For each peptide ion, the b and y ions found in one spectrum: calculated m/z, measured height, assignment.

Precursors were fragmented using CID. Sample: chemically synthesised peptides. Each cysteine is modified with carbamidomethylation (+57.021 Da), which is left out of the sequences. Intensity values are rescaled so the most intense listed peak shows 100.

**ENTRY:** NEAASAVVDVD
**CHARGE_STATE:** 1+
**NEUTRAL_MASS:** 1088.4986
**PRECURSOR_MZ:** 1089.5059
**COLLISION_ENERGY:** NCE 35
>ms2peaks
1) 386.1670=1% b(4)
2) 544.2361=4% b(6)
3) 546.2770=1% y(5)
4) 617.3141=1% y(6)
5) 643.3046=19% b(7)
6) 704.3461=2% y(7)
7) 742.3730=23% b(8)
8) 775.3832=2% y(8)
9) 846.4203=2% y(9)
10) 857.4000=46% b(9)
11) 956.4683=100% b(10)

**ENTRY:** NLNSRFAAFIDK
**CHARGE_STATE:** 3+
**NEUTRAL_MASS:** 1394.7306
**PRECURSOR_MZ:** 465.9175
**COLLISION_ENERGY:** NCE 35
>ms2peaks
1) 228.1343=13% b(2)
2) 262.1397=3% y(2)
3) 293.1588=2% b(5)^2
4) 297.1683=2% y(5)^2
5) 366.6930=1% b(6)^2
6) 375.2238=4% y(3)
7) 402.2116=5% b(7)^2
8) 406.2211=2% y(7)^2
9) 429.2092=4% b(4)
10) 437.7301=5% b(8)^2
11) 484.2716=1% y(8)^2
12) 511.2643=2% b(9)^2
13) 522.2922=6% y(4)
14) 527.7877=11% y(9)^2
15) 567.8063=2% b(10)^2
16) 585.3104=100% b(5)
17) 593.3293=12% y(5)
18) 625.3198=2% b(11)^2
19) 641.3511=11% y(11)^2
20) 664.3665=4% y(6)
21) 811.4349=2% y(7)

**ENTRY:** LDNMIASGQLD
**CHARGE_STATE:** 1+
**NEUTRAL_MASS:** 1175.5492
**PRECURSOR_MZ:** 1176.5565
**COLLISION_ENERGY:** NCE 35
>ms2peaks
1) 474.2017=3% b(4)
2) 519.2409=6% y(5)
3) 587.2858=6% b(5)
4) 590.2780=25% y(6)
5) 658.3229=10% b(6)
6) 703.3621=8% y(7)
7) 745.3549=8% b(7)
8) 802.3763=6% b(8)
9) 834.4026=3% y(8)
10) 930.4349=59% b(9)
11) 948.4455=5% y(9)
12) 1043.5190=100% b(10)

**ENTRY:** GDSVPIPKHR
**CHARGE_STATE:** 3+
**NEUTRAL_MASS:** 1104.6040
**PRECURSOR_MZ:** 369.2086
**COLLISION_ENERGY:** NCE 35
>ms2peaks
1) 173.0557=16% b(2)
2) 175.1190=2% y(1)
3) 260.0877=2% b(3)
4) 269.1664=3% y(4)^2
5) 312.1779=3% y(2)
6) 325.7085=2% y(5)^2
7) 359.1561=4% b(4)
8) 374.2348=67% y(6)^2
9) 423.7690=12% y(7)^2
10) 466.2534=1% b(9)^2
11) 467.2851=100% y(8)^2
12) 537.3256=9% y(4)

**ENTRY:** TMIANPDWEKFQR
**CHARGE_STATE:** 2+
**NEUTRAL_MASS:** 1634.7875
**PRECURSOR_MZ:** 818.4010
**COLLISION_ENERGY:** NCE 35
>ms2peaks
1) 233.0954=2% b(2)
2) 303.1775=2% y(2)
3) 346.1795=7% b(3)
4) 417.2166=4% b(4)
5) 450.2459=9% y(3)
6) 504.7485=1% y(7)^2
7) 531.2595=6% b(5)
8) 553.2749=15% y(8)^2
9) 578.3409=14% y(4)
10) 593.7817=1% b(10)^2
11) 610.2964=16% y(9)^2
12) 628.3123=2% b(6)
13) 645.8149=23% y(10)^2
14) 702.3569=32% y(11)^2
15) 707.3835=9% y(5)
16) 743.3392=6% b(7)
17) 767.8772=3% y(12)^2
18) 893.4628=28% y(6)
19) 929.4186=2% b(8)
20) 1008.4897=7% y(7)
21) 1058.4612=3% b(9)
22) 1105.5425=100% y(8)
23) 1186.5562=1% b(10)
24) 1219.5854=23% y(9)
25) 1290.6226=17% y(10)
26) 1333.6245=2% b(11)
27) 1403.7067=4% y(11)
28) 1461.6831=3% b(12)

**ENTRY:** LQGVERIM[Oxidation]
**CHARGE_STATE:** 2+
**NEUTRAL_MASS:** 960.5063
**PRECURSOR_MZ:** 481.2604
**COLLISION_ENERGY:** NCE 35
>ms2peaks
1) 166.0532=4% y(1)
2) 242.1499=34% b(2)
3) 279.1373=3% y(2)
4) 299.1714=5% b(3)
5) 398.2398=9% b(4)
6) 398.7374=2% b(7)^2
7) 424.7184=10% y(7)^2
8) 435.2384=6% y(3)
9) 527.2824=2% b(5)
10) 564.2810=24% y(4)
11) 663.3494=5% y(5)
12) 683.3835=4% b(6)
13) 720.3709=100% y(6)
14) 796.4676=7% b(7)

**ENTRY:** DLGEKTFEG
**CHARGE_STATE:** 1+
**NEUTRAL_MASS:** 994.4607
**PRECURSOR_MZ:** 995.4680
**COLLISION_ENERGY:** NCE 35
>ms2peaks
1) 286.1397=1% b(3)
2) 415.1823=17% b(4)
3) 543.2773=15% b(5)
4) 581.2930=21% y(5)
5) 644.3250=46% b(6)
6) 710.3356=7% y(6)
7) 767.3570=29% y(7)
8) 791.3934=53% b(7)
9) 880.4411=70% y(8)
10) 920.4360=100% b(8)

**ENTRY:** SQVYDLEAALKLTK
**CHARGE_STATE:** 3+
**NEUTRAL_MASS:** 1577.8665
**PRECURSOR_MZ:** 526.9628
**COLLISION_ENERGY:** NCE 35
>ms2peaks
1) 181.1259=2% y(3)^2
2) 216.0979=11% b(2)
3) 315.1663=3% b(3)
4) 372.7525=1% y(7)^2
5) 493.8159=3% y(9)^2
6) 551.3293=3% y(10)^2
7) 632.8610=16% y(11)^2
8) 682.3952=100% y(12)^2

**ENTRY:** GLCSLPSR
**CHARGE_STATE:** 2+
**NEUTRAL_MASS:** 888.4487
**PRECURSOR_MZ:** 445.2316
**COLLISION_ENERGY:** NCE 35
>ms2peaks
1) 171.1128=5% b(2)
2) 331.1435=23% b(3)
3) 359.2037=53% y(3)
4) 360.1789=100% y(6)^2
5) 416.7209=1% y(7)^2
6) 418.1755=6% b(4)
7) 472.2878=10% y(4)
8) 531.2595=25% b(5)
9) 559.3198=40% y(5)
10) 719.3505=20% y(6)

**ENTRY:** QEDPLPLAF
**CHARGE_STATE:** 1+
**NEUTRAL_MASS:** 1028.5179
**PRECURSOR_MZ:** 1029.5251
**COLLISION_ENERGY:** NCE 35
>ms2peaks
1) 373.1354=3% b(3)
2) 447.2602=55% y(4)
3) 470.1881=2% b(4)
4) 583.2722=39% b(5)
5) 657.3970=38% y(6)
6) 680.3250=1% b(6)
7) 772.4240=15% y(7)
8) 793.4091=41% b(7)
9) 864.4462=100% b(8)